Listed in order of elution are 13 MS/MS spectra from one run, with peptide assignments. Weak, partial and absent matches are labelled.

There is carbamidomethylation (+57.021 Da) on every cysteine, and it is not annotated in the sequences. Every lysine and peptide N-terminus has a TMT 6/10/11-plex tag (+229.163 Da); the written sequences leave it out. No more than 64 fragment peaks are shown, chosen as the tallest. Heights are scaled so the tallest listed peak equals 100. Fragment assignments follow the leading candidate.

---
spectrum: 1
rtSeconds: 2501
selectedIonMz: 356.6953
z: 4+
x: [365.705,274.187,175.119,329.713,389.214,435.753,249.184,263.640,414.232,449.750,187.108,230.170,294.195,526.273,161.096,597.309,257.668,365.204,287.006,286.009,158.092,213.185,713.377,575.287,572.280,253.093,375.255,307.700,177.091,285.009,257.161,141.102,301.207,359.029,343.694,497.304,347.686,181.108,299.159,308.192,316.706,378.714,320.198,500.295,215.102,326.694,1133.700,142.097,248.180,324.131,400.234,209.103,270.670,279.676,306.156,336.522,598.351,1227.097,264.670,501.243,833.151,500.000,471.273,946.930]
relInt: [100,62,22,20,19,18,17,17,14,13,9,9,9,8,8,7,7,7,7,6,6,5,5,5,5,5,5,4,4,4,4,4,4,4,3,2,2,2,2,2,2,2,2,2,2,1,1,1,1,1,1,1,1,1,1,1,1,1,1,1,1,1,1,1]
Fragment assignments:
ion	m/z
y1 +R	175.12
y2 +V	274.19
y3 +D	389.21
y4 +H	526.27
y4++	263.64
y5 +A	597.31
y5++	299.16
y6++ +P	347.69
b1 +A	301.21
b3++ +GR	257.67
b4++ +T	308.19
b5++ +D	365.71
b6++ +P	414.23
b7++ +A	449.75
y1-NH3	158.09
y2-NH3	257.16
b3-NH3	497.30
b4-NH3	598.35
b5-NH3	713.38
int AH-CO	181.11
int DV-CO	187.11
int AH	209.10
int DV	215.10
int HD	253.09
int PAH	306.16
int AHD	324.13
cleaved tag	230.17
Putative peptide: AGRTDPAHDVR (prob. 0.99)
Chemical formula: C56[13C]4H99N20[15N]O19
Cleavages seen: 9 of 10
Taxon: Homo sapiens

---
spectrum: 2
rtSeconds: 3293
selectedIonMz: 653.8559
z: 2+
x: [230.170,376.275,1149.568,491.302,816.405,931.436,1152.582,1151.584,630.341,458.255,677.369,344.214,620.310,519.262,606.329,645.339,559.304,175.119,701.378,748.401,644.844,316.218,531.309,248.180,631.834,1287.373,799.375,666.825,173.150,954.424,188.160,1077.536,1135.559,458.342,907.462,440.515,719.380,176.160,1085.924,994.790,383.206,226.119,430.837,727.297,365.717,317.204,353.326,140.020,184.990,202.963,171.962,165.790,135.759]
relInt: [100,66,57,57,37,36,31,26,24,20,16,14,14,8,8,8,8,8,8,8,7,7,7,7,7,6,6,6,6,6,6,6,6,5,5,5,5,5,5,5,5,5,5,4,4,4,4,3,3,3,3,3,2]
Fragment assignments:
ion	m/z
y1 +K	376.28
y2 +D	491.30
y3 +D	606.33
y4 +A	677.37
y5 +A	748.40
b1 +N	344.21
b2 +N	458.26
b3 +T	559.30
b4 +A	630.34
b5 +A	701.38
b6 +D	816.41
b7 +D	931.44
b6-NH3	799.38
a1	316.22
a3	531.31
p-H2O++	644.84
p-NH3++	645.34
cleaved tag	230.17
Putative peptide: NNTAADDK (prob. 0.99)
Chemical formula: C48[13C]8H93N13[15N]2O20
Cleavages seen: 7 of 7

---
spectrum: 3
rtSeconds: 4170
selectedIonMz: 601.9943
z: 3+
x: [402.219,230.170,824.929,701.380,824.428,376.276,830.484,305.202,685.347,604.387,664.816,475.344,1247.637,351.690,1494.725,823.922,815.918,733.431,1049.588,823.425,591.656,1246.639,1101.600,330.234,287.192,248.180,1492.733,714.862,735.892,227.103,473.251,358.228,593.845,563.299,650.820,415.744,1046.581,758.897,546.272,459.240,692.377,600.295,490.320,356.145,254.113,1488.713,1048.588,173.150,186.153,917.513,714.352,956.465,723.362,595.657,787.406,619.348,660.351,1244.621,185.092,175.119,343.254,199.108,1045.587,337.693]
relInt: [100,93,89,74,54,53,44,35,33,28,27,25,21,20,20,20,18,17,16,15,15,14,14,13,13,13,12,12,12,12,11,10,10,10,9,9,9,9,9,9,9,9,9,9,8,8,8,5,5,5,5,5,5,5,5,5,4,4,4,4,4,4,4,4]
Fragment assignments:
ion	m/z
y1 +K	376.28
y2 +V	475.34
y3 +E	604.39
y4 +E	733.43
y5 +P	830.48
y5++	415.74
y6 +S	917.51
y8 +PS	1101.60
y11++ +GSR	701.38
y12++ +N(+0.98)	758.90
b1 +G	287.19
b2 +N(+0.98)	402.22
b3 +G	459.24
b4 +S	546.27
b5++ +R	351.69
b10++	600.30
b11++ +E	664.82
b12++ +V	714.35
y11-H2O++	692.38
b5-NH3	685.35
b8-NH3	956.47
p-H2O+++	595.66
int PS	185.09
int PE-CO	199.11
int PE	227.10
int PEE	356.15
cleaved tag	230.17
Putative peptide: GN(+0.98)GSRPSSPEEVK with an M+1 precursor (prob. 0.90)
Chemical formula: C70[13C]8H129N19[15N]2O27
Cleavages seen: 11 of 12
Taxon: Homo sapiens

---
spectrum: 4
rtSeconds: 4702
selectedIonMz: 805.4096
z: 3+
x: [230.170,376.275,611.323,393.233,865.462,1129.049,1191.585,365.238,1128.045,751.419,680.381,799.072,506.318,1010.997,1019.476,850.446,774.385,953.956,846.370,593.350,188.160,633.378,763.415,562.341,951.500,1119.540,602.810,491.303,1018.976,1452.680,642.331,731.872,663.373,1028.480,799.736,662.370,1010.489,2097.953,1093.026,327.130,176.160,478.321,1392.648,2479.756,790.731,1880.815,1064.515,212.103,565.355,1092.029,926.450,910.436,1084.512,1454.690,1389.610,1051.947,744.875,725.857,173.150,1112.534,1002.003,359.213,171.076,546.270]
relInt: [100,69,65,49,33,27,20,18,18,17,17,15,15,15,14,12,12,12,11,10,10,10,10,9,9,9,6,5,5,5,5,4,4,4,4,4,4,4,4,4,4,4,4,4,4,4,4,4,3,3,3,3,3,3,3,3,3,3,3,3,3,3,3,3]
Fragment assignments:
ion	m/z
y1 +K	376.28
y2 +D	491.30
y3 +A	562.34
y5 +SN	763.42
y6 +S	850.45
y7 +T	951.50
y9++ +NR	611.32
y11++ +ND	725.86
y12++ +P	774.39
y15++ +SAN	910.44
y16++ +S	953.96
y17++ +L	1010.49
b1 +Y	393.23
b2 +L	506.32
b3 +S	593.35
b4 +S	680.38
b5 +A	751.42
b6 +N	865.46
b9 +PND	1191.59
b17++	1018.98
y9-NH3++	602.81
b4-H2O	662.37
a1	365.24
a2	478.32
a3	565.36
p-NH3+++	799.07
int NP	212.10
int PND	327.13
cleaved tag	230.17
b4-H2O M+1	663.37
y17++ M+1	1011.00
b17++ M+1	1019.48
Putative peptide: YLSSANPNDNRTSSNADK with an M+2 precursor (prob. 0.99)
Chemical formula: C94[13C]8H164N28[15N]2O37
Cleavages seen: 14 of 17
Taxon: Homo sapiens

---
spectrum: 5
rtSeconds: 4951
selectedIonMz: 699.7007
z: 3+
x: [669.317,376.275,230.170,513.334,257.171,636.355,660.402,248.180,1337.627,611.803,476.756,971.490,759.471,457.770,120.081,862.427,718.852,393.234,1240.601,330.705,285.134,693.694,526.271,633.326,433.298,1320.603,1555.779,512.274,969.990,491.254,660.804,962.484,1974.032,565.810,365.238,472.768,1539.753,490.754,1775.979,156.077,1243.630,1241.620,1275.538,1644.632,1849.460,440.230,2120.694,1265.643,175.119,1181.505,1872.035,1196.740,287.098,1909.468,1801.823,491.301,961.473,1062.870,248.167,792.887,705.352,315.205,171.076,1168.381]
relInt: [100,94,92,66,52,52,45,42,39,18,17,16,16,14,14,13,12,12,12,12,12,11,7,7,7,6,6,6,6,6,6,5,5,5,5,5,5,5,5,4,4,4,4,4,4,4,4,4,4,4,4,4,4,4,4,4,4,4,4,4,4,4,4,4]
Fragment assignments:
ion	m/z
y1 +K	376.28
y2 +H	513.33
y2++	257.17
y3 +F	660.40
y3++	330.71
y4 +V	759.47
b1 +Y	393.23
b5++	440.23
b6++ +T	490.75
b7++ +A	526.27
b9++ +GN	611.80
b10 +D	1337.63
b10++	669.32
b11++ +V	718.85
b5-NH3	862.43
b6-H2O	962.48
b10-NH3	1320.60
b10-NH3++	660.80
a1	365.24
p-NH3+++	693.69
int FH	285.13
int GND	287.10
imm. F	120.08
cleaved tag	230.17
b6++ M+1	491.25
Putative peptide: YRESNTAGNDVFHK with an M+1 precursor (prob. 0.99)
Chemical formula: C86[13C]8H144N24[15N]2O28
Cleavages seen: 9 of 13
Taxon: Homo sapiens

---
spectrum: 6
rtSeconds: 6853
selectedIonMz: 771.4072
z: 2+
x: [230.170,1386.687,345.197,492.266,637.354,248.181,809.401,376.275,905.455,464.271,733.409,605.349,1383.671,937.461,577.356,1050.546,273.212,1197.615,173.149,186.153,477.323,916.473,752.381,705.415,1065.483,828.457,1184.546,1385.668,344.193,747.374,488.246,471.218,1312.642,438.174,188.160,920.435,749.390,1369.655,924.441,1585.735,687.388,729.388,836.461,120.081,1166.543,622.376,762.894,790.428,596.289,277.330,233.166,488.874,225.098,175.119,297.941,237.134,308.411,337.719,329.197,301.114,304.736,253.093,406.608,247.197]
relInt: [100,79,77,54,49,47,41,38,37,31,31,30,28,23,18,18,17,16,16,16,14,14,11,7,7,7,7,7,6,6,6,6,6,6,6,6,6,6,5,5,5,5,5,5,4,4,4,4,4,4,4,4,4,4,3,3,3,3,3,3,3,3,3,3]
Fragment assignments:
ion	m/z
y1 +K	376.28
y2 +T	477.32
y3 +C	637.35
y4 +D	752.38
y5 +G	809.40
y6 +Q	937.46
y7 +L	1050.55
y8 +F	1197.62
b1 +D	345.20
b2 +F	492.27
b3 +L	605.35
b4 +Q	733.41
b5 +G	790.43
b6 +D	905.46
b7 +C	1065.48
b8 +T	1166.54
y6-NH3	920.44
a2	464.27
a3	577.36
a4	705.42
p-NH3++	762.89
int QGD	301.11
imm. F	120.08
cleaved tag	230.17
Putative peptide: DFLQGDCTK (prob. 0.99)
Chemical formula: C61[13C]8H110N14[15N]2O21S
Cleavages seen: 8 of 8
Taxon: Homo sapiens

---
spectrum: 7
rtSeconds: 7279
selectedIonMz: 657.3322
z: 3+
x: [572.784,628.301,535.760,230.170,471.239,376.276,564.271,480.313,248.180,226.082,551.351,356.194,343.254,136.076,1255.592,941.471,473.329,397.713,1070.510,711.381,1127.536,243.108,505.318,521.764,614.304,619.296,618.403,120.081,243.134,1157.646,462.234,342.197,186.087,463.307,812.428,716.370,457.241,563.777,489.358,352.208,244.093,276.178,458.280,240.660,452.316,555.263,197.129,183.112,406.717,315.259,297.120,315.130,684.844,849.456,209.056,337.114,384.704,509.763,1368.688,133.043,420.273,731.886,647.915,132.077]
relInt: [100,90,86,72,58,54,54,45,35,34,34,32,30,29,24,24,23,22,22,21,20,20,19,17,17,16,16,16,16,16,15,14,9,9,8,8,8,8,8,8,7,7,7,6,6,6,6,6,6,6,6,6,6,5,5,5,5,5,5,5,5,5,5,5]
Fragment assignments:
ion	m/z
b1 +L	343.25
b2 +H	480.31
b2++	240.66
b3 +A	551.35
b3++	276.18
b4 +C	711.38
b4++	356.19
b5 +T	812.43
b5++	406.72
b6 +E	941.47
b6++	471.24
b7 +E	1070.51
b7++	535.76
b8 +G	1127.54
b8++	564.27
b9 +Q	1255.59
b9++	628.30
b10 +L	1368.69
b10++	684.84
b5-H2O++	397.71
b6-H2O++	462.23
b8-H2O++	555.26
b9-H2O++	619.30
a1	315.26
a2	452.32
int GQ	186.09
int EN-H2O	226.08
int NQ	243.11
int LE	243.13
int EN	244.09
int EGQ-H2O	297.12
int EGQ	315.13
imm. C(cam)	133.04
cleaved tag	230.17
Putative peptide: LHACTEEGQLENQVI (prob. 0.99)
Chemical formula: C80[13C]4H137N22[15N]O29S
Cleavages seen: 10 of 14
Taxon: Homo sapiens

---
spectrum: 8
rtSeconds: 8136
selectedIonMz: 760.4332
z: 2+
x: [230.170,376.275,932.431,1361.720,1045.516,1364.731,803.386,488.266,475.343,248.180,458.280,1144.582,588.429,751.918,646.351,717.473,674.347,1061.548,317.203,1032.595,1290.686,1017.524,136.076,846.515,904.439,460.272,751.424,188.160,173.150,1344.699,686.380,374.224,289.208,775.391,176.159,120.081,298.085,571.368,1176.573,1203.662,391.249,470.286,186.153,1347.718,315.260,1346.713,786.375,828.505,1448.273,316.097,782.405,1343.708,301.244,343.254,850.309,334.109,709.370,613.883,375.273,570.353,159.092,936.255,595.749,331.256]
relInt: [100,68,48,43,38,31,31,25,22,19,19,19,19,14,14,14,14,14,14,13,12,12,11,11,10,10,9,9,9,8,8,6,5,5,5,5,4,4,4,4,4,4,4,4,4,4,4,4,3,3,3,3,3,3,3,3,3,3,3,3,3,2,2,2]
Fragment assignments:
ion	m/z
y1 +K	376.28
y2 +V	475.34
y3 +L	588.43
y4 +E	717.47
y5 +E	846.52
y6 +W	1032.60
y8 +GN	1203.66
b1 +S	317.20
b2 +G	374.22
b3 +N	488.27
b4 +W	674.35
b5 +E	803.39
b6 +E	932.43
b7 +L	1045.52
b8 +V	1144.58
y5-H2O	828.51
a1	289.21
a3	460.27
a4	646.35
a5	775.39
a6	904.44
a7	1017.52
p-H2O++	751.42
p-NH3++	751.92
imm. W	159.09
cleaved tag	230.17
Putative peptide: SGNWEELVK (prob. 0.99)
Chemical formula: C63[13C]8H112N14[15N]2O20
Cleavages seen: 8 of 8
Taxon: Homo sapiens

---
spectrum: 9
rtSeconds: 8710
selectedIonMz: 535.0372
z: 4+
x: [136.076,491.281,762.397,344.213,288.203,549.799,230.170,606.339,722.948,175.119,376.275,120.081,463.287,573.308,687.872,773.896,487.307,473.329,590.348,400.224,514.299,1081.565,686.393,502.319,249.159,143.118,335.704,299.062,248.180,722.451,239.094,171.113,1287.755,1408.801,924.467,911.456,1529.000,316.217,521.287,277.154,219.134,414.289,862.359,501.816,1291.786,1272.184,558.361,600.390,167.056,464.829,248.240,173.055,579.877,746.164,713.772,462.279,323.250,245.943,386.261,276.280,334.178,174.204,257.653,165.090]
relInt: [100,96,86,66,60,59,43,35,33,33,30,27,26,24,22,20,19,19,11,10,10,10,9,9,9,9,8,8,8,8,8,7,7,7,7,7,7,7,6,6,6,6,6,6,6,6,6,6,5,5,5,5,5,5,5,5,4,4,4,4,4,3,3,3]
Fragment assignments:
ion	m/z
y1 +R	175.12
y2 +L	288.20
y4 +PE	514.30
y4++	257.65
y5++ +R	335.70
y6++ +E	400.22
y8++ +LE	521.29
y9++ +G	549.80
y10++ +L	606.34
y11++ +Y	687.87
y13++ +GD	773.90
b1 +N	344.21
b2 +F	491.28
b3 +V	590.35
b5 +GD	762.40
y7-NH3	911.46
y9-NH3	1081.57
a1	316.22
a2	463.29
int LG-CO	143.12
int LG	171.11
int GD	173.06
int YL-CO	249.16
int YL	277.15
int YLG	334.18
imm. F	120.08
imm. Y	136.08
cleaved tag	230.17
Putative peptide: NFVGDYLGLEERPELR with an M+1 precursor (prob. 0.99)
Chemical formula: C93[13C]4H151N24[15N]O29
Cleavages seen: 12 of 15
Taxon: Homo sapiens

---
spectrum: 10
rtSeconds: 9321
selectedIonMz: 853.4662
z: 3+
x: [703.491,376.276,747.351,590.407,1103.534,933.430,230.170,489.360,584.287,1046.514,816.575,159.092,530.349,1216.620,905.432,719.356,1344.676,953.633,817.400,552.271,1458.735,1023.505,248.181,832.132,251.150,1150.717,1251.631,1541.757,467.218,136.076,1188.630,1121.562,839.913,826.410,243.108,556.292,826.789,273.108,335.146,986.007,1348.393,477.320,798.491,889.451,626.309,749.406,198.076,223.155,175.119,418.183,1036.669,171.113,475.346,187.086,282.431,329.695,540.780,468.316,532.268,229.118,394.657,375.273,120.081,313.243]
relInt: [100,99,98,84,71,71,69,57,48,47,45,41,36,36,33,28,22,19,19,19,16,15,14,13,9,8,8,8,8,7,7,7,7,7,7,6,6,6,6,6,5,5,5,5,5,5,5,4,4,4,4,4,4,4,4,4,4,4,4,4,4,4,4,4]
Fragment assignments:
ion	m/z
y1 +K	376.28
y2 +L	489.36
y3 +T	590.41
y4 +L	703.49
y5 +L	816.58
y6 +H	953.63
y6++	477.32
b4	584.29
b5 +Y	747.35
b6 +W	933.43
b7 +L	1046.51
b8 +G	1103.53
b9 +L	1216.62
b10 +Q	1344.68
y6-H2O++	468.32
y7-CH4SO	1036.67
y8-CH4SO	1150.72
b12-CH4SO	1541.76
a4	556.29
a5	719.36
a6	905.43
a9	1188.63
p-CH4SO+++	832.13
int LG	171.11
int HL-CO	223.16
int QN	243.11
int HL	251.15
imm. Y	136.08
imm. W	159.09
cleaved tag	230.17
Putative peptide: AD(-18.01)GEYWLGLQNM(+15.99)HLLTLK (prob. 0.70) / ADGE(-18.01)YWLGLQNM(+15.99)HLLTLK (prob. 0.15) / other (prob. 0.15)
Too few site-determining ions to place the modification firmly.
Taxon: Homo sapiens

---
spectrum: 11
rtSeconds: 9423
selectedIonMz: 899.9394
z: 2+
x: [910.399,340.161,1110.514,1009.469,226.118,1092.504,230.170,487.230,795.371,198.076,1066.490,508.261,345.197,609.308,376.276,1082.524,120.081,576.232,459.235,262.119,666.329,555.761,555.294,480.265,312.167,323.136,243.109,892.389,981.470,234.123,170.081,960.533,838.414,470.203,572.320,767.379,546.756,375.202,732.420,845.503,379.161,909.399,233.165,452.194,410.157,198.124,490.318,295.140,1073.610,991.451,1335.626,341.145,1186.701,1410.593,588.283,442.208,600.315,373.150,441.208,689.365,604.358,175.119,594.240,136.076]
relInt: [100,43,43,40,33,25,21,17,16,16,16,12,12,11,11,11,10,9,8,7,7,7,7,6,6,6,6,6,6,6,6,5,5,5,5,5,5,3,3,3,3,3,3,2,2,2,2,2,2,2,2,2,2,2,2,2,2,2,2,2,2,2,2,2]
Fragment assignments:
ion	m/z
y6	689.37
b1 +D	345.20
b2 +Y	508.26
b3 +T	609.31
b4 +G	666.33
b5 +E	795.37
b6 +D	910.40
b7 +V	1009.47
b8 +T	1110.51
b10 +PQ	1335.63
b6-H2O	892.39
b7-H2O	991.45
b8-H2O	1092.50
a2	480.27
a5	767.38
a7	981.47
a8	1082.52
int PQ-CO	198.12
int PQ	226.12
int NF-CO	234.12
int QN	243.11
int NF	262.12
int PQN	340.16
int NFL	375.20
int TPQN	441.21
int PQNF	487.23
int PQNFL	600.32
imm. F	120.08
imm. Y	136.08
cleaved tag	230.17
Putative peptide: DYTGEDVTPQNFLA (prob. 0.99)
Chemical formula: C77[13C]4H120N17[15N]O28
Cleavages seen: 9 of 13
Taxon: Homo sapiens

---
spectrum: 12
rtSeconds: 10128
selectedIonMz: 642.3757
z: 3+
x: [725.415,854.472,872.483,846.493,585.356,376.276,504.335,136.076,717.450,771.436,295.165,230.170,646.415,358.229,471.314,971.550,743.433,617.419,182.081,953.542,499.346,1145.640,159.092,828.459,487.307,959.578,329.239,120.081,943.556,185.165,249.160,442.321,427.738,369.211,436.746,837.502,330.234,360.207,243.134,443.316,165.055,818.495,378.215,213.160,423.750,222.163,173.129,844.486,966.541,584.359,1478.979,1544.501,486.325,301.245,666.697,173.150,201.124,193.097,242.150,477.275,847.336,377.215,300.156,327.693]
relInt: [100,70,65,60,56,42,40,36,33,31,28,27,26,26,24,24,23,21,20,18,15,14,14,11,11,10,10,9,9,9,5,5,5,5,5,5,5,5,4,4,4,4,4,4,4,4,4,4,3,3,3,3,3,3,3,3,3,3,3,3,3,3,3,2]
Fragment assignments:
ion	m/z
y1 +K	376.28
y2 +Q	504.34
y3 +L	617.42
y5 +GY	837.50
y6 +E	966.54
b1 +V	329.24
b2 +L	442.32
b3 +G	499.35
b4 +F	646.42
b5 +A	717.45
b6 +E	846.49
b7 +L	959.58
b9 +EG	1145.64
y2-H2O	486.33
y2-NH3	487.31
a1	301.25
a6	818.50
int LEG	300.16
imm. F	120.08
imm. Y	136.08
cleaved tag	230.17
Putative peptide: VLGFAELEGYLQK (prob. 0.99)
Chemical formula: C85[13C]8H147N17[15N]2O24
Cleavages seen: 12 of 12
Taxon: Homo sapiens

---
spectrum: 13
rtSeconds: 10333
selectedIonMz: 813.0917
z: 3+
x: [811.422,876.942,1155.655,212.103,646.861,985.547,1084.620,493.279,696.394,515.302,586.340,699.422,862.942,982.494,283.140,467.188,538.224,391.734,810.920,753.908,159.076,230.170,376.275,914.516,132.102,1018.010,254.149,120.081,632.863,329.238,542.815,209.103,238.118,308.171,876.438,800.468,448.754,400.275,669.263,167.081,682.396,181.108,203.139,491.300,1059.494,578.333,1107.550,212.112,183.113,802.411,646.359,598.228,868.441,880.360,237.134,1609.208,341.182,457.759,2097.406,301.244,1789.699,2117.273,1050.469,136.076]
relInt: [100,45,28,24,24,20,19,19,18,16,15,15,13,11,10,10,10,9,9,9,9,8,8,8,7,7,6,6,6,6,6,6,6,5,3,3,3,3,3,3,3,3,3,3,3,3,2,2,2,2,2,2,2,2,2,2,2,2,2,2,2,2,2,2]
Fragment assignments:
ion	m/z
y1 +L	132.10
y2 +A	203.14
b1 +V	329.24
b2 +A	400.28
b3 +D	515.30
b4 +A	586.34
b5 +L	699.42
b6 +T	800.47
b7 +N	914.52
b8 +A	985.55
b9 +V	1084.62
b10 +A	1155.66
b11++ +H	646.86
b12++ +V	696.39
b13++ +D	753.91
b14++ +D	811.42
b15++ +M	876.94
b17++ +PN	982.49
b18++ +A	1018.01
b14-H2O++	802.41
a1	301.24
int SA	159.08
int AH-CO	181.11
int AH	209.10
int PN	212.10
int HV	237.13
int PNA	283.14
int VAH	308.17
int HVDD	467.19
cleaved tag	230.17
Putative peptide: VADALTNAVAHVDDMPNALSAL (prob. 0.99)
Chemical formula: C102[13C]4H174N27[15N]O35S
Cleavages seen: 19 of 21
Taxon: Homo sapiens

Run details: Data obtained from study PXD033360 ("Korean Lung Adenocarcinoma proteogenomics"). The biological source of the sample is Homo sapiens. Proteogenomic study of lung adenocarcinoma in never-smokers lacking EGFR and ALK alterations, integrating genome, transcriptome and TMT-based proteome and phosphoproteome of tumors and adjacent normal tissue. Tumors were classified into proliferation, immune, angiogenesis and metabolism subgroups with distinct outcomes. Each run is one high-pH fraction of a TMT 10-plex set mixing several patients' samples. Conditions of this sample: material: lung tissue; clinical group: never-smoker lung adenocarcinoma without EGFR or ALK alteration; extract: tryptic peptides, high-pH reversed-phase fraction, global proteome; fraction: 12. Proteins were subjected to digestion with trypsin. How were the spectra acquired? On Q Exactive, using HCD.